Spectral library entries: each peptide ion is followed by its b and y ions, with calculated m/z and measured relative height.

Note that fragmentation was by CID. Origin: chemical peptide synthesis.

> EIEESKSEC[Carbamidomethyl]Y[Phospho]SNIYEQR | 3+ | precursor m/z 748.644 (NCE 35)
> 595.283 100 (y4)
> 825.324 40 (b13^2+)
> 1001.398 25 (y15^2+)
> 432.220 23 (y3)
> 708.367 21 (y5)
> 872.356 13 (y13^2+)
> 768.782 12 (b12^2+)
> 822.410 10 (y6)
> 909.442 9 (y7)
> 716.346 8 (b6)
> 936.877 8 (y14^2+)
> 303.178 7 (y2)
> 656.755 7 (y9^2+)
> 711.760 7 (b11^2+)
> 828.840 7 (y12^2+)
> 576.740 6 (y8^2+)
> 906.855 6 (b14^2+)
> 668.244 5 (b10^2+)
> 721.276 5 (y10^2+)
> 354.687 4 (y5^2+)
> 803.378 4 (b7)
> 971.377 4 (b15^2+)
> 1035.406 4 (b16^2+)
> 932.421 3 (b8)
> 243.134 2 (b2)
> 411.709 2 (y6^2+)
> 501.219 2 (b4)
> 588.251 2 (b5)
> 764.792 2 (y11^2+)
> 1152.472 2 (y8)
> 372.177 1 (b3)
> 455.225 1 (y7^2+)
> 1092.451 1 (b9)

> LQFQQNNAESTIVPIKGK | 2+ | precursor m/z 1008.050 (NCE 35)
> 542.366 100 (y5)
> 887.478 68 (y16^2+)
> 1473.733 26 (b13)
> 942.598 25 (y9)
> 641.434 24 (y6)
> 951.508 20 (y17^2+)
> 944.458 16 (b8)
> 1142.678 14 (y11)
> 1370.764 14 (y13)
> 1071.641 12 (y10)
> 855.566 10 (y8)
> 1256.721 9 (y12)
> 1374.665 9 (b12)
> 332.229 7 (y3)
> 1498.822 7 (y14)
> 754.519 6 (y7)
> 759.378 6 (b6)
> 813.944 6 (y15^2+)
> 1073.501 5 (b9)
> 1773.949 5 (y16)
> 934.997 4 (b17^2+)
> 645.336 3 (b5)
> 685.886 3 (y13^2+)
> 873.421 3 (b7)
> 1160.533 3 (b10)
> 1261.581 3 (b11)
> 389.218 2 (b3)
> 445.313 2 (y4)
> 517.277 2 (b4)
> 628.864 2 (y12^2+)
> 749.915 2 (y14^2+)
> 1626.881 2 (y15)
> 1683.870 2 (b15)

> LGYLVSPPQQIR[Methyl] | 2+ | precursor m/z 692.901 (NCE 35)
> 839.473 100 (y7)
> 752.441 99 (y6)
> 546.329 44 (b5)
> 633.361 33 (b6)
> 938.542 25 (y8)
> 447.260 12 (b4)
> 334.176 10 (b3)
> 655.389 8 (y5)
> 636.359 6 (y11^2+)
> 1196.667 6 (b11)
> 607.848 5 (y10^2+)
> 827.466 4 (b8)
> 302.219 3 (y2)
> 376.724 3 (y6^2+)
> 430.277 3 (y3)
> 469.775 3 (y8^2+)
> 1051.626 3 (y9)
> 1083.583 3 (b10)
> 420.240 2 (y7^2+)
> 526.317 2 (y9^2+)
> 558.336 2 (y4)
> 730.413 2 (b7)
> 955.525 1 (b9)

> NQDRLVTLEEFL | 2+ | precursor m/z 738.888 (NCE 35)
> 673.341 100 (b11^2+)
> 599.807 75 (b10^2+)
> 940.521 65 (b8)
> 726.389 43 (b6)
> 1069.564 38 (b9)
> 1198.606 33 (b10)
> 827.437 20 (b7)
> 537.255 18 (y4)
> 751.387 16 (y6)
> 279.170 15 (y2)
> 650.340 14 (y5)
> 408.213 8 (y3)
> 535.285 8 (b9^2+)
> 627.321 6 (b5)
> 681.867 5 (y11^2+)
> 1234.668 4 (y10)
> 243.109 3 (b2)
> 850.456 3 (y7)
> 514.237 2 (b4)
> 617.838 2 (y10^2+)

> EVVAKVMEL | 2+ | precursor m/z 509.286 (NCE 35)
> 491.253 100 (y4)
> 395.231 66 (y7^2+)
> 789.454 62 (y7)
> 690.385 58 (y6)
> 619.348 56 (y5)
> 261.145 48 (y2)
> 310.178 42 (y5^2+)
> 392.185 28 (y3)
> 443.739 26 (b8^2+)
> 886.470 22 (b8)
> 229.118 20 (b2)
> 757.428 20 (b7)
> 328.187 8 (b3)
> 444.765 8 (y8^2+)
> 527.319 4 (b5)
> 626.387 4 (b6)
> 379.217 2 (b7^2+)
> 399.224 2 (b4)

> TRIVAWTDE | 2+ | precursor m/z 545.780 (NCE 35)
> 727.425 100 (b6)
> 364.135 55 (y3)
> 470.309 42 (b4)
> 828.473 35 (b7)
> 621.251 24 (y5)
> 943.500 22 (b8)
> 263.087 19 (y2)
> 472.253 15 (b8^2+)
> 371.240 6 (b3)
> 833.404 6 (y7)
> 258.156 4 (b2)
> 495.256 4 (y8^2+)
> 541.346 4 (b5)
> 720.320 4 (y6)
> 414.740 3 (b7^2+)
> 271.176 1 (b5^2+)
> 550.214 1 (y4)

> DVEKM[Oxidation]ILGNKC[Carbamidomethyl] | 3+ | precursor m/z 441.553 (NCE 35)
> 478.208 100 (y4)
> 423.225 77 (b7^2+)
> 554.778 44 (y9^2+)
> 732.360 40 (b6)
> 352.692 29 (y6^2+)
> 366.683 15 (b6^2+)
> 591.292 13 (y5)
> 426.209 8 (y7^2+)
> 215.103 7 (b2)
> 296.150 7 (y5^2+)
> 421.186 6 (y3)
> 490.257 6 (y8^2+)
> 619.276 6 (b5)
> 179.048 3 (y1)
> 451.736 3 (b8^2+)
> 572.805 3 (b10^2+)
> 239.608 2 (y4^2+)
> 604.312 2 (y10^2+)
> 307.143 1 (y2)
> 344.145 1 (b3)
> 508.758 1 (b9^2+)
> 845.444 1 (b7)

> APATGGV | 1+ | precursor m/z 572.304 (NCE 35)
> 341.182 100 (b4)
> 398.203 80 (b5)
> 455.225 69 (b6)
> 501.267 68 (y6)
> 333.177 64 (y4)
> 240.134 30 (b3)
> 404.214 17 (y5)
> 169.097 9 (b2)
> 175.108 8 (y2)
> 232.129 7 (y3)

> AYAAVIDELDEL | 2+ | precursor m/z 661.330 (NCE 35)
> 733.325 100 (y6)
> 589.334 97 (b6)
> 846.409 72 (y7)
> 476.250 48 (b5)
> 1190.558 36 (b11)
> 946.488 26 (b9)
> 618.298 19 (y5)
> 489.255 13 (y4)
> 377.182 12 (b4)
> 1061.515 12 (b10)
> 376.171 11 (y3)
> 704.361 10 (b7)
> 945.478 10 (y8)
> 833.404 9 (b8)
> 1016.515 8 (y9)
> 306.145 5 (b3)
> 261.145 4 (y2)
> 235.108 3 (b2)

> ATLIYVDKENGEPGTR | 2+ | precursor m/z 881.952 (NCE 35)
> 430.241 100 (y4)
> 859.390 95 (y8)
> 1102.512 74 (y10)
> 987.485 64 (y9)
> 1364.644 62 (y12)
> 1201.581 55 (y11)
> 730.348 45 (y7)
> 739.368 33 (y13^2+)
> 846.434 33 (y15^2+)
> 1333.663 33 (b12)
> 682.826 31 (y12^2+)
> 795.910 29 (y14^2+)
> 616.305 24 (y6)
> 776.419 21 (b7)
> 562.324 14 (b5)
> 1033.556 14 (b9)
> 517.282 12 (b9^2+)
> 399.260 10 (b4)
> 661.392 10 (b6)
> 1147.599 10 (b10)
> 551.760 7 (y10^2+)
> 602.814 7 (b11^2+)
> 667.335 7 (b12^2+)
> 1477.728 7 (y13)
> 333.188 5 (y3)
> 559.283 5 (y5)
> 574.303 5 (b10^2+)
> 601.294 5 (y11^2+)
> 794.896 5 (b15^2+)
> 904.514 5 (b8)
> 1204.621 5 (b11)
> 1588.785 5 (b15)
> 286.176 2 (b3)
> 715.862 2 (b13^2+)
> 744.372 2 (b14^2+)

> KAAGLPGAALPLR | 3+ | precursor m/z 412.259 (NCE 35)
> 385.256 100 (y3)
> 425.761 62 (b10^2+)
> 369.219 31 (b9^2+)
> 737.430 25 (b9)
> 441.282 24 (b5)
> 498.340 24 (y4)
> 333.700 22 (b8^2+)
> 397.748 20 (y8^2+)
> 569.377 19 (y5)
> 666.393 11 (b8)
> 249.674 8 (y4^2+)
> 595.356 8 (b7)
> 193.132 7 (y3^2+)
> 285.192 7 (y5^2+)
> 320.711 4 (y6^2+)
> 288.203 3 (y2)
> 298.182 3 (b7^2+)
> 538.335 3 (b6)
> 553.838 3 (y12^2+)
> 328.198 2 (b4)
> 474.287 2 (b11^2+)
> 697.436 2 (y7)
> 850.515 2 (b10)
> 175.119 1 (y1)
> 269.671 1 (b6^2+)
> 530.829 1 (b12^2+)